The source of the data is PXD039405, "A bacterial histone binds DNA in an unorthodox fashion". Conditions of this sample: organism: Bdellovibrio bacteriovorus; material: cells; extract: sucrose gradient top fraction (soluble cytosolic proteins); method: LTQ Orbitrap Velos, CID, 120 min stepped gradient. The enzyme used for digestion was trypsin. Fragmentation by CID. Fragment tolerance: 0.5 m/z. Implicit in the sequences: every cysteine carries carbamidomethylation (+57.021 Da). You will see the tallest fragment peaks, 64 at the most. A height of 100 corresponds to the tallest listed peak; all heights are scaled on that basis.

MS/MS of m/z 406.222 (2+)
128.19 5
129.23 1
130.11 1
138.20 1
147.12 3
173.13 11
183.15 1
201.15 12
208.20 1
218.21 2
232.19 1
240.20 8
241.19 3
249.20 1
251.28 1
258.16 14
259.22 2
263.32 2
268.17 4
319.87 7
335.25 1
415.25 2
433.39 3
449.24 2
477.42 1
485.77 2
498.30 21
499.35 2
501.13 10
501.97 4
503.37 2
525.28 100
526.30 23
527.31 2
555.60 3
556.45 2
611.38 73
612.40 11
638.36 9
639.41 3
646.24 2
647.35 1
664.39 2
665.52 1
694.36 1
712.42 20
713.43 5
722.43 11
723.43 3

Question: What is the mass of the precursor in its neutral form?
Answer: Evaluating 2 × (m/z − 1.00728) gives 810.429 Da.

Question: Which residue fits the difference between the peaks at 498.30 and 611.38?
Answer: The two peaks differ by 113.08; this matches leucine or isoleucine (L/I), residue mass 113.08.

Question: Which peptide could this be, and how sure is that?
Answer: VTIYGMK
ID confidence: 99%

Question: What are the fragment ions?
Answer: {"y1": 147.12, "a2": 173.13, "b2": 201.15, "y4": 498.30, "y4 M+1": 499.35, "y5": 611.38, "y5 M+1": 612.40, "y6": 712.42, "y6 M+1": 713.43}